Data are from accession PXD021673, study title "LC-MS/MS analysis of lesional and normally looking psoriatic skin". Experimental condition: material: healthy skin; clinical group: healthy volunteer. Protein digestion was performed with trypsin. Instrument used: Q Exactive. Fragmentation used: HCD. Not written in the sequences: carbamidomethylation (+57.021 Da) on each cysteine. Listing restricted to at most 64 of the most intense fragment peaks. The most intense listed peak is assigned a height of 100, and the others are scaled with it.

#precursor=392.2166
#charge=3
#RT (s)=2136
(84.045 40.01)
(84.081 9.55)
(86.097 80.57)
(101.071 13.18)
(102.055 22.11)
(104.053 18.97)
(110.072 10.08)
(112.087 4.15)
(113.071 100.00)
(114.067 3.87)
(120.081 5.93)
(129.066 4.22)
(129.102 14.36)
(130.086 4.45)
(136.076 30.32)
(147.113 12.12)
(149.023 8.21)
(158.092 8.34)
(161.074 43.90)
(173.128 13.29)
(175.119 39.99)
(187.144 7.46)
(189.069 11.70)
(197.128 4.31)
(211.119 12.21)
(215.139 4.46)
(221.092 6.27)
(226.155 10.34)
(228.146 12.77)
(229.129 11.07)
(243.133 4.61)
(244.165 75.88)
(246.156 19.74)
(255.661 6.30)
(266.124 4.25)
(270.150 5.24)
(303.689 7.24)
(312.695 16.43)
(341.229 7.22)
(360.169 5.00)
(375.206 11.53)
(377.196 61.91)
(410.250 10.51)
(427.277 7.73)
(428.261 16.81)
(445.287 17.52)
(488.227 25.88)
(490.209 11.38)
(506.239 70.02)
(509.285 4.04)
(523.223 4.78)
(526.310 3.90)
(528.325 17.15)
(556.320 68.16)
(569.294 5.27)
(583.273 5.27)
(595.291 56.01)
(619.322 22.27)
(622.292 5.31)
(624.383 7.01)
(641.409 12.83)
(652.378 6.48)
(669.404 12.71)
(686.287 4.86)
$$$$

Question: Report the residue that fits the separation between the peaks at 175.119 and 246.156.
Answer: The gap amounts to 71.037; the matching residue is alanine (A) at residue mass 71.037.

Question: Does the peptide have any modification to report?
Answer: No, none.

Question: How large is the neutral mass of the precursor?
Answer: It comes to 1173.628 Da, via (m/z − 1.00728) × 3.

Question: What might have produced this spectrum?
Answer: ARISQLEMAR
Posterior probability: 99%

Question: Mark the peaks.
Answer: imm. E-H2O 84.045 | imm. L/I 86.097 | imm. Q 101.071 | imm. E 102.055 | imm. M 104.053 | imm. R-NH3 112.087 | y1-NH3 158.092 | y1 175.119 | b2-NH3 211.119 | int. LE-CO 215.139 | b2 228.146 | y2-NH3 229.129 | int. LE 243.133 | y2 246.156 | b5-NH3++ 270.150 | b3 341.229 | y3-NH3 360.169 | y3 377.196 | b4-H2O 410.250 | b4 428.261 | y4-H2O 488.227 | y4 506.239 | a5 528.325 | b5 556.320 | y5 619.322 | a6 641.409 | b6-NH3 652.378 | b6 669.404

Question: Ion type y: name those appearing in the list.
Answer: y1, y2, y3, y4 and y5.

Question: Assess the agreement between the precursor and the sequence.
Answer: The calculated m/z comes out at 392.2169, for an error of -0.7 ppm.

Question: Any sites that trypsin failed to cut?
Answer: 1, C-terminal to R2.

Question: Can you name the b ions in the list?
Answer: b2, b3, b4, b5 and b6.